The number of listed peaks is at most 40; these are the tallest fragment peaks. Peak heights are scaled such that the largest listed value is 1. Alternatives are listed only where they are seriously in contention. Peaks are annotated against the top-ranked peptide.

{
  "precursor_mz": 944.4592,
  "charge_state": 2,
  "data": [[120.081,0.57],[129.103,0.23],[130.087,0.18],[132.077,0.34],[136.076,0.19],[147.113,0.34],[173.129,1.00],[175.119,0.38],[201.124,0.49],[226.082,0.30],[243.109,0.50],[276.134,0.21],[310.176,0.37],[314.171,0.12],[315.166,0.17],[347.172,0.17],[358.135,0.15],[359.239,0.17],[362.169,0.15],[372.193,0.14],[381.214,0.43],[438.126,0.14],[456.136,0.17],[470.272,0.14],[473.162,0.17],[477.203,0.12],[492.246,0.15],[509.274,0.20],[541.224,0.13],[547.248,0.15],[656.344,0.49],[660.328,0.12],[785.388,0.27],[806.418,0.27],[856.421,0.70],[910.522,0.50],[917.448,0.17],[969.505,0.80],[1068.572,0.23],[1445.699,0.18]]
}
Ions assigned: [(147.11, "y1"), (310.18, "y2"), (381.21, "y3"), (509.27, "y4"), (656.34, "y5"), (785.39, "y6"), (856.42, "y7"), (969.51, "y8"), (1068.57, "y9"), (1445.70, "y12"), (201.12, "b2"), (315.17, "b3"), (129.10, "y1-18"), (130.09, "y1-17"), (492.25, "y4-17"), (541.22, "b5-17"), (173.13, "a2"), (243.11, "internal NQ"), (276.13, "internal FQ"), (314.17, "internal LAE"), (347.17, "internal FQA"), (358.14, "internal NQD"), (362.17, "internal DFV"), (473.16, "internal NQDD"), (120.08, "imm F"), (136.08, "imm Y")]
Best candidate: SLNQDDFVLAEFQAYK
Certainty: very high
Chemical formula: C86H126N20O28
Monoisotopic mass: 1886.9050 Da
Precursor mass error: -0.6 ppm
Matched intensity: 73%
Cleavages seen: 12 of 15
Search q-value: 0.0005
Protein match: Protein transport protein sec16 (LOC118262578, A0A9R0EXU5)
Location: 1627-1642
Protein's organism: Spodoptera frugiperda
Cleavage: one end was not made by the enzyme
Order taken from the database: S1-L2, D5-F7

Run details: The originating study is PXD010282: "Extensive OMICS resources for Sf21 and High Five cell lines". Species listed for the study: Spodoptera frugiperda and Trichoplusia ni. Conditions of this sample: strain: Sf21; material: cells; extract: tryptic peptides, high pH reversed-phase prefractionated; method: MaxQuant Andromeda peak list, HCD FTMS. The peptides result from digestion with trypsin. Charge deconvolution was applied to those fragments whose charge was readable.